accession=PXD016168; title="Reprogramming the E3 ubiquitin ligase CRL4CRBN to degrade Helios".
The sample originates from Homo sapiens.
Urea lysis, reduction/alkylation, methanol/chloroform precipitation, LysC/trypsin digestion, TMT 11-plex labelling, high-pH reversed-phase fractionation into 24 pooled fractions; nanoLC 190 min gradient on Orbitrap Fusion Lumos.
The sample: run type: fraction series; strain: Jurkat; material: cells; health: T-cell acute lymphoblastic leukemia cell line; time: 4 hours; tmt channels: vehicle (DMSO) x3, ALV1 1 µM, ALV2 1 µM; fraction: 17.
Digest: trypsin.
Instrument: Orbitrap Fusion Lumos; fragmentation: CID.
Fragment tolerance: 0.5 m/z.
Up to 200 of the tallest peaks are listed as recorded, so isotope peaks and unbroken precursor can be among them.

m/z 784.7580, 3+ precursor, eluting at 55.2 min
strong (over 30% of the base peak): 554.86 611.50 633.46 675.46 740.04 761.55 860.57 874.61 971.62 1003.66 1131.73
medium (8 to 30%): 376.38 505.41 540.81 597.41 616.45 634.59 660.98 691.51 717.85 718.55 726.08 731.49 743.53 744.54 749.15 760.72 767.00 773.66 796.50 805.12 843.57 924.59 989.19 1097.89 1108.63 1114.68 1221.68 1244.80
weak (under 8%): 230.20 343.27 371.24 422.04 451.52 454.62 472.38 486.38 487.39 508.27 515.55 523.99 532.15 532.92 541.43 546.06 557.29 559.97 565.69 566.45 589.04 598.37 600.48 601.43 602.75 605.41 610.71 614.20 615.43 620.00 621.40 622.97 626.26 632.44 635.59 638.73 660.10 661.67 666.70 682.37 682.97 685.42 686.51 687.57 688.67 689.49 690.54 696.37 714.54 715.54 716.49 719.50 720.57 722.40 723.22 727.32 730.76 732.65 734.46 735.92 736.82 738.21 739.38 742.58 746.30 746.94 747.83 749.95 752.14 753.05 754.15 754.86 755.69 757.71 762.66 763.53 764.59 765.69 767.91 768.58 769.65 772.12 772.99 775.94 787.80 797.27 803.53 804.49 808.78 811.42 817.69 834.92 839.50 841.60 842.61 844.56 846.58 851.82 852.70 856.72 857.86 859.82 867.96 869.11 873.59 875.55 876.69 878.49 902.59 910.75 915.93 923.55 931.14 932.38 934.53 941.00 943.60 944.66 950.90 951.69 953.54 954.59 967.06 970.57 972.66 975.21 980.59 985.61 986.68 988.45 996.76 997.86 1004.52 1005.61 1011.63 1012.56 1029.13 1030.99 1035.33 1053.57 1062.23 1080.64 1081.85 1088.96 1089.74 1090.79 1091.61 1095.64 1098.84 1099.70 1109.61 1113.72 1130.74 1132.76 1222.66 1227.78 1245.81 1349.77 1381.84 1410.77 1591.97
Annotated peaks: b1 (343.27), y1 (376.38), b2 (472.38), y2-H2O (487.39), y2 (505.41), b7²⁺ (554.86), b3 (601.43), b8²⁺ (611.50), y3-H2O (615.43), y3-NH3 (616.45), y8²⁺ (622.97), y3 (633.46), y3 13C (634.59), b9²⁺ (675.46), y9²⁺ (691.51), b4 (715.54), b4 13C (716.49), b10²⁺ (740.04), y4-H2O (743.53), y4-NH3 (744.54), y4 (761.55), y4 13C (762.66), b11²⁺ (796.50), b5 (843.57), b5 13C (844.56), b12²⁺ (860.57), y5 (874.61), y5 13C (875.55), y12²⁺ (876.69), b13²⁺ (924.59), b6 (971.62), b6 13C (972.66), y6-H2O (985.61), b14²⁺ (989.19), y6 (1003.66), y6 13C (1004.52), b7 (1108.63), b7 13C (1109.61), y7-NH3 (1114.68), y7 (1131.73), y7 13C (1132.76), b8 (1221.68), b8 13C (1222.66), y8 (1244.80), y8 13C (1245.81), y9 (1381.84)
Hits:
1. [TMT6plex]-LEQ[Deamidated]NQQHLQELQQEK[TMT6plex] (0.60)
2. [TMT6plex]-LEQN[Deamidated]QQHLQELQQEK[TMT6plex] (0.15)
3. [TMT6plex]-LEQNQ[Deamidated]QHLQELQQEK[TMT6plex] (0.10)
4. [TMT6plex]-LEQNQQ[Deamidated]HLQELQQEK[TMT6plex] (0.10)
The doubt is over which residue is modified.
Taxon: Homo sapiens; Neutral mass: 2351.252 Da